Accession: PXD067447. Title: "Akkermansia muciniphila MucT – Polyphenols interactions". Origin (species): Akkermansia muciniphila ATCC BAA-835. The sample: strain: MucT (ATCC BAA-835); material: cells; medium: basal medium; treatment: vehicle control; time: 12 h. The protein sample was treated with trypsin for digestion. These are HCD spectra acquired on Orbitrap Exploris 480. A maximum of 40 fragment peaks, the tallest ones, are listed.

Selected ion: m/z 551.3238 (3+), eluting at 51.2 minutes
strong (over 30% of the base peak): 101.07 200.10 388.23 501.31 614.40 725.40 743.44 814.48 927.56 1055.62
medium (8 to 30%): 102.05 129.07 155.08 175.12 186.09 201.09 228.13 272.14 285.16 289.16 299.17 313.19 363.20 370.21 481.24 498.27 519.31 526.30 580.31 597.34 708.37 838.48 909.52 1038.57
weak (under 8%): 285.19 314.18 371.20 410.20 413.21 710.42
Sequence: GAALNAVQIAELLVNR
Reliability: 0.99
PTMs: none
Chemical formula: C72H126N22O22
Monoisotopic mass: 1650.9417 Da
Intensity explained: 94%
Bonds covered: 13 of 15
From protein: Aspartate-semialdehyde dehydrogenase (asd, B2URK5)
Position in protein: 321-336
Taxon: Akkermansia muciniphila
Order taken from the database: G1-A2, N5-A6
Peak annotations:
y6 743.44
y4 501.31
y3 388.23
y7 814.48
y5 614.40
y8 927.56
b3 200.10
y9 1055.62
a2 101.07
b8 725.40
b2 129.07
y2 289.16
int. ALN 299.17
b7-NH3 580.31
b7 597.34
b6 498.27
b6-NH3 481.24
b9 838.48
y1 175.12
b8-NH3 708.37
int. AE 201.09
int. LN 228.13
E immonium 102.05
int. NAV 285.16
y2-NH3 272.14
y9-H2O++ 519.31
int. NA 186.09
b4 313.19
int. AALN 370.21
b10 909.52
y3-NH3 371.20
int. NAVQ 413.21
a4 285.19
b5-NH3 410.20